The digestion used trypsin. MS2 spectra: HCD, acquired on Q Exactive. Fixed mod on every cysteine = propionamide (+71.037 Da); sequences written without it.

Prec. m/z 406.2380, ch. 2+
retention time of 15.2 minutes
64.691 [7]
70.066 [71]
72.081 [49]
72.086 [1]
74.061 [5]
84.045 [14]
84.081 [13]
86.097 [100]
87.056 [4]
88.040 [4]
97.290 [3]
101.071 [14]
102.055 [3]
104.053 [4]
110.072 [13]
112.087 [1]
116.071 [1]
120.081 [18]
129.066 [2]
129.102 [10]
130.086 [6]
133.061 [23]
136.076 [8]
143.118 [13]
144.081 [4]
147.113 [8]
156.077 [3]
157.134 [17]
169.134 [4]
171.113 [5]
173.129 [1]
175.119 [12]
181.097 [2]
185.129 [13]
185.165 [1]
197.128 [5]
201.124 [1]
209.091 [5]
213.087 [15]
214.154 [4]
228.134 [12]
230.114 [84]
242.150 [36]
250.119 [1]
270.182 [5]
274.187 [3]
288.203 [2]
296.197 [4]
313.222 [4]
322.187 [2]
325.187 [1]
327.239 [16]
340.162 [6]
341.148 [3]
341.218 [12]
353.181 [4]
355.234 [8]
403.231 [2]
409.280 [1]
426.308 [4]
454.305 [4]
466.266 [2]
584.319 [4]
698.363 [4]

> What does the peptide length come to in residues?
8 amino acid residues.

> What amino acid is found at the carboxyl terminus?
Asparagine [N].

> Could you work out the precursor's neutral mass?
810.461 Da, from (m/z − 1.00728) × 2.

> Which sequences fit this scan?
LAGIVQPN - near certain, 99%

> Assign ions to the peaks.
133.061 = y1 +N | 230.114 = y2 +P | 185.129 = b2 +LA | 242.150 = b3 +G | 355.234 = b4 +I | 454.305 = b5 +V | 213.087 = y2-NH3 | 340.162 = y3-H2O | 341.148 = y3-NH3 | 157.134 = a2 | 214.154 = a3 | 327.239 = a4 | 426.308 = a5 | 129.066 = internal AG | 143.118 = internal GI-CO | 171.113 = internal GI | 228.134 = internal VQ | 270.182 = internal GIV | 325.187 = internal VQP | 341.218 = internal IVQ | 70.066 = imm P | 72.081 = imm V | 84.045 = imm Q-NH3 | 86.097 = imm L/I | 87.056 = imm N | 101.071 = imm Q

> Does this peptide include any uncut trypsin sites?
There are none.